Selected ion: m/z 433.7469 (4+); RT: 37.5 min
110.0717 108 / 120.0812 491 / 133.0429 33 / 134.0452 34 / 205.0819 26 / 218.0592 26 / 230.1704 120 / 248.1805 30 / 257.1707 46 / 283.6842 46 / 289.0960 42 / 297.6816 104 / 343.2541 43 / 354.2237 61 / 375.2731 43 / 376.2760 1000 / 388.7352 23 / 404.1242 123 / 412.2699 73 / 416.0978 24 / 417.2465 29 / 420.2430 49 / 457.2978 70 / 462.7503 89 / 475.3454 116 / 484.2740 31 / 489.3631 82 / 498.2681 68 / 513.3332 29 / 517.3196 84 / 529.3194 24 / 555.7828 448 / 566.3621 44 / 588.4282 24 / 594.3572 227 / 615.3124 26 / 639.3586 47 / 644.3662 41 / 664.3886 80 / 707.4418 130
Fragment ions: 110.0717 H immonium | 120.0812 F immonium | 133.0429 C(cam) immonium | 218.0592 int C[+57.0215]G | 230.1704 tag ion | 289.0960 int C[+57.0215]GA | 297.6816 b3 2+ | 343.2541 b1 | 354.2237 b4 2+ | 376.2760 y1 | 404.1242 int C[+57.0215]GAD | 457.2978 b2 | 462.7503 b6 2+ | 475.3454 y2 | 498.2681 b7 2+ | 555.7828 b8 2+ | 566.3621 a3 | 594.3572 b3 | 707.4418 b4
Best hit: [+229.1629]-LNHLC[+57.0215]GADFVK[+229.1629]
Assignment confidence: 0.99
Chemical formula: C72[13C]8H128N18[15N]2O20S; Theoretical neutral mass: 1730.9544 Da; Error: +2.4 ppm; Intensity explained: 79%; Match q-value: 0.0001; From protein: Phosphoacetylglucosamine mutase (Pgm3, A6I1U8); Taxon: Rattus norvegicus; Stretches of unproven order: C5-G6

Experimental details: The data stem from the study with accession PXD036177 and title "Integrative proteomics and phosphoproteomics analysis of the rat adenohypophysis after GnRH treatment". The sample material stems from Rattus norvegicus. Recorded for this sample: material: adenohypophysis; multiplexed conditions: negative control and GnRH (gonadorelin) treated. Protease: trypsin. The mass spectrometer used was Q Exactive HF, with HCD as the fragmentation method.